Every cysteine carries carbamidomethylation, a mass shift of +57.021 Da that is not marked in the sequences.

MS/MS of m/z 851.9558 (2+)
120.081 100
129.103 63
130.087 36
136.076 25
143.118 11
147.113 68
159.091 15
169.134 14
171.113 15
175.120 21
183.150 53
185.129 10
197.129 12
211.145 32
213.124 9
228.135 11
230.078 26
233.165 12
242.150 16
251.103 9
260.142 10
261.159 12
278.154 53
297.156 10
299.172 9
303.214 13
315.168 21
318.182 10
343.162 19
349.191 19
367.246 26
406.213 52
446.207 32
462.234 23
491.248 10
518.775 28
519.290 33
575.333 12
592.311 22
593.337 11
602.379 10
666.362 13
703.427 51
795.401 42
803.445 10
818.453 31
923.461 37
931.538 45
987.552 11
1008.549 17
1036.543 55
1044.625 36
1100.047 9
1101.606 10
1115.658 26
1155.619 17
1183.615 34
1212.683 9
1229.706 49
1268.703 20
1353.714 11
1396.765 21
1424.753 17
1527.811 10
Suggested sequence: MN(+0.98)GGINALLDTWIRK, highly likely
Modifications: deamidation on N2; Theoretical neutral mass: 1701.8872 Da; Bond coverage: 9 of 14; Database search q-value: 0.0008
Labelled peaks:
147.113 y1
129.103 y1-H2O
703.427 y5
1229.706 y10
931.538 y7
1044.625 y8
130.087 y1-NH3
818.453 y6
230.078 internal N(+0.98)GG
1115.658 y9
343.162 internal N(+0.98)GGI
159.091 immonium W
303.214 y2
228.135 internal GGI
602.379 y4
299.172 internal INA
1212.683 y10-NH3

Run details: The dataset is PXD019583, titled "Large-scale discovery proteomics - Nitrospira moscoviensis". Sample source (organism): Nitrospira moscoviensis. Experimental condition: strain: M-1; genome: NZ_CP011801.1; material: cells; medium: NOB mineral salts medium with nitrite; setting: membrane bioreactor, steady state; extract: membrane protein fraction (DDM solubilised). The protease here was trypsin. Instrument = Q Exactive.